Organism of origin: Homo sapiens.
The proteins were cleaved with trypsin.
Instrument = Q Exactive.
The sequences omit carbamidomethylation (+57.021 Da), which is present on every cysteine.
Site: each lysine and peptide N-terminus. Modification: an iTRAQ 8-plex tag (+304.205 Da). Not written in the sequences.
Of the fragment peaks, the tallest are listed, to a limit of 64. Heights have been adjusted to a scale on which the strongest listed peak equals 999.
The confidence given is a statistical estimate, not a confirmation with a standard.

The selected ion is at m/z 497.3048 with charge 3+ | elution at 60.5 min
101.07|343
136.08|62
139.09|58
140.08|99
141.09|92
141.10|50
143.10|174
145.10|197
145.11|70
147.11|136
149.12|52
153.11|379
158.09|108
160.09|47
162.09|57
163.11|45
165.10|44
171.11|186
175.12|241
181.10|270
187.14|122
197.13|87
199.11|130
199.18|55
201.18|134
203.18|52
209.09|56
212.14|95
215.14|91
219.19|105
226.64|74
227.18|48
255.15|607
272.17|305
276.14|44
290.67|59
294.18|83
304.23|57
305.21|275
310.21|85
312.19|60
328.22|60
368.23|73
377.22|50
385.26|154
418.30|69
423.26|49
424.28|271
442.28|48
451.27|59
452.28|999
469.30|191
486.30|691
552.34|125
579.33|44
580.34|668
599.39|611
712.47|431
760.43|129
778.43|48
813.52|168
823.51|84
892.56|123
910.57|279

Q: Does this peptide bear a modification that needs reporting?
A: None.

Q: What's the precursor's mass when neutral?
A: The expression (m/z − 1.00728) × 3 evaluates to 1488.893 Da.

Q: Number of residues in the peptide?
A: Residue count: 10.

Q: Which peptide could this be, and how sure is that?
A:
#1 FQPTLLTLPR	0.99

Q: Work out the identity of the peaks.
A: b1 (452.28), y4 (486.30), b2 (580.34), y5 (599.39), y2-NH3 (255.15), y6 (712.47), immonium Q (101.07), y2 (272.17), y8 (910.57), a1 (424.28), PT-H2O internal (181.10), y1 (175.12), PT-CO internal (171.11), y7 (813.52), y3 (385.26), PT internal (199.11), b4-H2O (760.43), a2 (552.34), y8-H2O (892.56), TL-CO internal (187.14), y1-NH3 (158.09), TL internal (215.14), TL-H2O internal (197.13), TLL-H2O internal (310.21), PTL-H2O internal (294.18), y3-NH3 (368.23), TLL internal (328.22), PTL internal (312.19), LL-CO internal (199.18), LL internal (227.18)

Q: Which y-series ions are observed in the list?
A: y1, y2, y3, y4, y5, y6, y7 and y8.

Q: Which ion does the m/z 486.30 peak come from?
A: You are looking at y4 at m/z 486.30, which corresponds to the last 4 residues (TLPR), charge 1+.

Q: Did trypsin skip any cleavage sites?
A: Missed cleavages: none.